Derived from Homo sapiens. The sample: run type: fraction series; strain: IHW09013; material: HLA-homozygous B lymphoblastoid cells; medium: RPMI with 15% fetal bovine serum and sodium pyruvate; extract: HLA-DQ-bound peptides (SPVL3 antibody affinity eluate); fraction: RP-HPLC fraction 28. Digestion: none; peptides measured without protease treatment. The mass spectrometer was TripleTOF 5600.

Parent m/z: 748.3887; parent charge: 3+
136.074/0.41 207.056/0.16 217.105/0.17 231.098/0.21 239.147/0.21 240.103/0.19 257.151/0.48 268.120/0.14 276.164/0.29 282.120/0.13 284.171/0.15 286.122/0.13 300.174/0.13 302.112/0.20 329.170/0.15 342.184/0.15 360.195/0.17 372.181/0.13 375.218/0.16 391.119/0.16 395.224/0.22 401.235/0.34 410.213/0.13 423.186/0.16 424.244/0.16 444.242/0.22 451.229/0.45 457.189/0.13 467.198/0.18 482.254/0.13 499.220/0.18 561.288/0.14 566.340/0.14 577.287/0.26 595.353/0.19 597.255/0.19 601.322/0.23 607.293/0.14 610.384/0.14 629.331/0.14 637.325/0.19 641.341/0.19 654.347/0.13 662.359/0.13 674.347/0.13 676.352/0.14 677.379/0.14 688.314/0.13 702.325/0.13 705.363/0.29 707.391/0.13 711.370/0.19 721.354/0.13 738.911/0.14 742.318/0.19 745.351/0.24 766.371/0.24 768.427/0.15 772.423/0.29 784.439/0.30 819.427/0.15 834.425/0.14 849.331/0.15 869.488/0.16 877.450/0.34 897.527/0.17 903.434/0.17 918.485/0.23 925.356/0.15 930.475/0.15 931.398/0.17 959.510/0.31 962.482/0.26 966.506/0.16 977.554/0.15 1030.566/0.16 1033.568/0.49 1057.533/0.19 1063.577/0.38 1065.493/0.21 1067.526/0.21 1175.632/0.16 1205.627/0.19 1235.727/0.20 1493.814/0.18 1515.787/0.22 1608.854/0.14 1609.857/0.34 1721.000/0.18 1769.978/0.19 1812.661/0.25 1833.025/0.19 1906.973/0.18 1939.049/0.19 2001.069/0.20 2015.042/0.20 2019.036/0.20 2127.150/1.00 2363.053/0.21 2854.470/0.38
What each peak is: 577.287 = y5; 705.363 = y6; 966.506 = y8; 641.341 = y11++; 959.510 = y16++; 601.322 = b5; 424.244 = b7++; 962.482 = b8; 1033.568 = b9; 834.425 = y7-H2O; 877.450 = y15-NH3++; 342.184 = b6-NH3++; 1906.973 = b16-NH3
Peptide: DPIFKVFDAIMNFKKEETA
ID confidence: strong
PTMs: none; Mass error: +4.4 ppm; Intensity explained: 15%; Bonds covered: 8 of 18; Protein: Elongation factor 2 (EEF2, P13639); Protein positions: 295-313; Species: Homo sapiens; Precursor neutral mass: 2242.144 Da